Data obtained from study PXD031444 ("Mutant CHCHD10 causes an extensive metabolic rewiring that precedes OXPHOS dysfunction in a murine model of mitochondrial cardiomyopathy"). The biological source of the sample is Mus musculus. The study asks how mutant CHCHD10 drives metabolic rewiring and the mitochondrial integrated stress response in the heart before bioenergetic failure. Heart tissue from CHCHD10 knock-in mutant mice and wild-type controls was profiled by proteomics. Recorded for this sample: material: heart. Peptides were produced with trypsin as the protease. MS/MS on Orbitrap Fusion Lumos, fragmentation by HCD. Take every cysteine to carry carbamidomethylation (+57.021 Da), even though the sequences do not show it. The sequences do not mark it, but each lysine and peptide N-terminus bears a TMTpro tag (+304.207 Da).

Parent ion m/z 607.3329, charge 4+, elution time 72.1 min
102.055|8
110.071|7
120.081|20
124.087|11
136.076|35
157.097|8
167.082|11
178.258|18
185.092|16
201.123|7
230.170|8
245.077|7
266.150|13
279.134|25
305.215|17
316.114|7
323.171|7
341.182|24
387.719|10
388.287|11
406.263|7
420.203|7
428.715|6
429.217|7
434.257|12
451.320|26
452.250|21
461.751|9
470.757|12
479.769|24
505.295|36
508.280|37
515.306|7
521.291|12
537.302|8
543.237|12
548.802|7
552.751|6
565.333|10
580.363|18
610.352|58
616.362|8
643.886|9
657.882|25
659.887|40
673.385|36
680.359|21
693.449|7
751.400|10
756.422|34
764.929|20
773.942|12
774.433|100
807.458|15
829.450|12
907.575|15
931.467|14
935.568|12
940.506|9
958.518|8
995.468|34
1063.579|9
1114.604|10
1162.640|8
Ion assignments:
451.320	y1
580.363	y2
610.352	y8 2+
659.887	y9 2+
773.942	y11 2+
452.250	b1
565.333	b2
680.359	b3
751.400	b4
995.468	b6
774.433	y4-H2O
387.719	y4-H2O 2+
829.450	y12-H2O 2+
616.362	b3-CH4SO
931.467	b6-CH4SO
316.114	internal-DAE
102.055	immonium E
305.215	cleaved tag
Peptide call: M[+15.9949]LDAEDIVGTLRPDEK
How sure: high
Modified residues: oxidation on M1
Molecular formula: C92[13C]14H178N22[15N]4O35S
Bond coverage: 10 of 15
Protein match: Actinin alpha 4 (Actn4, E9Q2W9)
Location: 241-256
Species: Mus musculus
Measured neutral mass: 2425.302 Da